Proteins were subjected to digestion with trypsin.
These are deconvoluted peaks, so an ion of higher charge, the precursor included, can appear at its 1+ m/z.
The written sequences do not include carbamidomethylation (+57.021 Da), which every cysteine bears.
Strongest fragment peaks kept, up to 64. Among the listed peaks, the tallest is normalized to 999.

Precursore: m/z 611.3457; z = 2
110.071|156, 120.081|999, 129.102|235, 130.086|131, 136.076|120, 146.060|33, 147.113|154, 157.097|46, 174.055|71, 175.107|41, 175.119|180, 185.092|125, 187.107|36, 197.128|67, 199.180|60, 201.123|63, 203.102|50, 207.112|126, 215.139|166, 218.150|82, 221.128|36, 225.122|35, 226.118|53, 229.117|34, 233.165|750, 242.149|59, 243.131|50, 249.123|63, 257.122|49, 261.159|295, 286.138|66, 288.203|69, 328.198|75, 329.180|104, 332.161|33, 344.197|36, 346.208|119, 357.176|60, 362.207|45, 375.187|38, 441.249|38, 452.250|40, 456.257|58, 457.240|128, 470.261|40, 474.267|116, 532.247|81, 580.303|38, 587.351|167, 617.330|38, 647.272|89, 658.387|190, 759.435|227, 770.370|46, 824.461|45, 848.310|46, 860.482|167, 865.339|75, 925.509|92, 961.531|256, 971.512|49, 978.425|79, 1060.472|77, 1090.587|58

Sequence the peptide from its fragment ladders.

The precursor m/z of 611.3457 at charge 2+ translates to a neutral mass of 1220.677 Da.

y ions read from the C-terminal end; the starting point is water plus a proton (19.018):
y1 147.113: +128.095 = K
y2 218.150: +71.037 = A
y3 346.208: +128.058 = Q
y4 474.267: +128.059 = Q
y5 587.351: +113.084 = L/I
y6 658.387: +71.036 = A
y7 759.435: +101.048 = T
y8 860.482: +101.047 = T
y9 961.531: +101.049 = T
The whole peptide (MH+) lies 260.15 above the last y ion, matching perhaps F + L/I (order unknown)

With a proton (1.007) as the starting point, the b ladder from the N-terminus reads:
b2 261.159: +260.152 = perhaps F + L/I (order unknown)
b3 362.207: +101.048 = T

Putting the steps together: <260.152>TTTALQQAK. This is not a full sequence. Mass does not tell L from I, so L stands for either.

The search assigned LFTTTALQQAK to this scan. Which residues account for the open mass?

260.152 Da is LF, whose residues add up to 260.152.
The peptide's calculated mass is 1220.676 Da.

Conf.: firm
Matched peaks: imm F = 120.081; a2 = 233.165; b2 = 261.159; y9 = 961.531; y1-H2O = 129.102; y7 = 759.435; y6 = 658.387; y5 = 587.351; y8 = 860.482; y1 = 147.113; y1-NH3 = 130.086; y4-NH3 = 457.240; int. TT-H2O = 185.092; y3 = 346.208; y4 = 474.267; y3-NH3 = 329.180; y2 = 218.150; y3-H2O = 328.198; int. FT = 249.123; y2-NH3 = 201.123; int. LQ = 242.149; y10-H2O = 1090.587; y4-H2O = 456.257; int. TT = 203.102; b3 = 362.207; int. TT-CO = 175.107; b6-H2O = 617.330; int. ALQQ = 441.249; int. TTTA = 375.187; int. FT-CO = 221.128; b3-H2O = 344.197